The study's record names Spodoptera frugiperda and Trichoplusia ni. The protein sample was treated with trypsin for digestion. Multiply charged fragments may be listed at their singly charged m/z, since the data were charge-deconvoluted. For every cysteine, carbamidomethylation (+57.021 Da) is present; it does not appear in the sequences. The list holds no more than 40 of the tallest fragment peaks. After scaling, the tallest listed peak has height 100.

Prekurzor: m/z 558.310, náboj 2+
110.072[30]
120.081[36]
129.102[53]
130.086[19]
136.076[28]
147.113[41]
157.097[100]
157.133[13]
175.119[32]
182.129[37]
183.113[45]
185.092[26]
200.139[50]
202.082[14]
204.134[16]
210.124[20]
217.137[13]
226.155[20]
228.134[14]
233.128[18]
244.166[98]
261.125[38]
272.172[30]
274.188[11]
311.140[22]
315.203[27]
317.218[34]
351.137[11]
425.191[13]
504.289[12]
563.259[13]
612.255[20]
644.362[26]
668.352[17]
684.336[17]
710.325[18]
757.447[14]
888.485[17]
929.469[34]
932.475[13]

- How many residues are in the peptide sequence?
  10 residues long.

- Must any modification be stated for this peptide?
  No.

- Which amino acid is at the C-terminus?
  Lysine, K.

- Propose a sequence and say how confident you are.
  QVMLTEVAPK
Confidence: very high
Could also be: n/a

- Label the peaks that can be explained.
  129.102 -> y1-H2O | 130.086 -> y1-NH3 | 147.113 -> y1 | 200.139 -> a2 | 210.124 -> b2-H2O | 226.155 -> y2-H2O | 228.134 -> b2 | 244.166 -> y2 | 315.203 -> y3 | 644.362 -> y6 | 684.336 -> b6-H2O | 757.447 -> y7 | 888.485 -> y8

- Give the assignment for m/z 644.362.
  Peak at m/z 644.362, assigned y6: the last 6 residues (TEVAPK), charge 1+.